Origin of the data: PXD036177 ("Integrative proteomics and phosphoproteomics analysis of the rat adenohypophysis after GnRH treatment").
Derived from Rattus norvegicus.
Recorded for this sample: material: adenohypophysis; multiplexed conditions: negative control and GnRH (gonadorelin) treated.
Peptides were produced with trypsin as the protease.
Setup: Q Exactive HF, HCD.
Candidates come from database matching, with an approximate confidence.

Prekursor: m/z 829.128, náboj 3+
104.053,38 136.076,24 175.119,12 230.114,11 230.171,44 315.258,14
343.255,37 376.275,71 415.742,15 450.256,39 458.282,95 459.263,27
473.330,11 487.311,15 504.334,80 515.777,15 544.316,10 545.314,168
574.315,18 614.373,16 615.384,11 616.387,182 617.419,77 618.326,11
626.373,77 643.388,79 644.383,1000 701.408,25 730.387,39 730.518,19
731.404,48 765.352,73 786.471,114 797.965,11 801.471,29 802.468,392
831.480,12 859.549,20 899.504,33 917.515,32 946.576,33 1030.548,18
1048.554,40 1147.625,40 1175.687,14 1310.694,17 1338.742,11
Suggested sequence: [TMT6plex]-ETTGIVSMVYTQSEILQK[TMT6plex]
Confidence: 99%
Modifications: a TMT 6/10/11-plex tag on the N-terminus and a TMT 6/10/11-plex tag on K18
Calculated monoisotopic mass: 2484.3551 Da
Explained intensity: 19%
Backbone bonds with an ion: 10 of 17
From protein: Vacuolar protein sorting-associated protein 45 (Vps45, O08700)
Peak labels:
- 376.275: y1
- 504.334: y2
- 617.419: y3
- 859.549: y5
- 946.576: y6
- 1175.687: y8
- 1338.742: y9
- 618.326: b4
- 917.515: b7
- 1048.554: b8
- 1147.625: b9
- 1310.694: b10
- 487.311: y2-17
- 899.504: b7-18
- 1030.548: b8-18
- 104.053: imm M
- 136.076: imm Y
- 230.171: cleaved tag